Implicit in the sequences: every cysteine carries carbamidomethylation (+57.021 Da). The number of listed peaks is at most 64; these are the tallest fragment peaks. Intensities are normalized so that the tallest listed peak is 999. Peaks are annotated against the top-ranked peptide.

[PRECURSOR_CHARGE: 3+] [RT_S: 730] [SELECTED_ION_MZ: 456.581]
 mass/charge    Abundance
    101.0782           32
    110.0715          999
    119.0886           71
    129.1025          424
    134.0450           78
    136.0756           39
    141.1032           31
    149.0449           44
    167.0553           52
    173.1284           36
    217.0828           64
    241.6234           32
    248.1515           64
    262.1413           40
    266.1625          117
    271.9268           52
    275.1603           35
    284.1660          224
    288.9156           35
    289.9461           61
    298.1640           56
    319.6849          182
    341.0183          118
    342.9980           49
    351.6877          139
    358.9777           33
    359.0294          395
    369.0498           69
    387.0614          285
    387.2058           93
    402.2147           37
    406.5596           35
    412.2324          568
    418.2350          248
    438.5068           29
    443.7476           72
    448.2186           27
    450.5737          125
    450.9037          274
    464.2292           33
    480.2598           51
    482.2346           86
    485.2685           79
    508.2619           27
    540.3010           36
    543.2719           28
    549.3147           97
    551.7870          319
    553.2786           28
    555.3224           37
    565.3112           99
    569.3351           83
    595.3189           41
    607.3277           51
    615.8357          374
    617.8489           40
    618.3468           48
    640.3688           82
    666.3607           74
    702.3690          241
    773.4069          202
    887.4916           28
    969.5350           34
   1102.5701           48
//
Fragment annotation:
- 134.0450: y1
- 262.1413: y2
- 565.3112: y4
- 702.3690: y5
- 351.6877: y5^2+
- 773.4069: y6
- 387.2058: y6^2+
- 443.7476: y7^2+
- 508.2619: y8^2+
- 1102.5701: y9
- 551.7870: y9^2+
- 615.8357: y10^2+
- 266.1625: b2
- 482.2346: b4
- 241.6234: b4^2+
- 595.3189: b5
- 298.1640: b5^2+
- 666.3607: b6
- 402.2147: b7^2+
- 480.2598: b8^2+
- 617.8489: b10^2+
- 543.2719: y9-NH3^2+
- 607.3277: y10-NH3^2+
- 248.1515: b2-H2O
- 464.2292: b4-H2O
- 450.5737: p-H2O^3+
- 450.9037: p-NH3^3+
- 217.0828: internal-SE
- 569.3351: internal-HRFK
- 110.0715: immonium H
- 618.3468: b10^2+ 13C
Peptide matches:
- HKSEIAHRFKD - 0.99
Modified residues: none
Molecular formula: C60H94N20O17
Theoretical neutral mass: 1366.7106 Da
Backbone bonds with an ion: 10 of 10
From protein: Albumin (ALB, P02769)
Position in protein: 27-37
Precursor neutral mass: 1366.721 Da

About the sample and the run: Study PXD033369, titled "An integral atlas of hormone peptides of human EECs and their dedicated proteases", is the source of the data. The sample is from Homo sapiens. Sample conditions: genotype: wild type. The spectra come from peptides that were not subjected to protease digestion. The measurements were made on Orbitrap Exploris 480.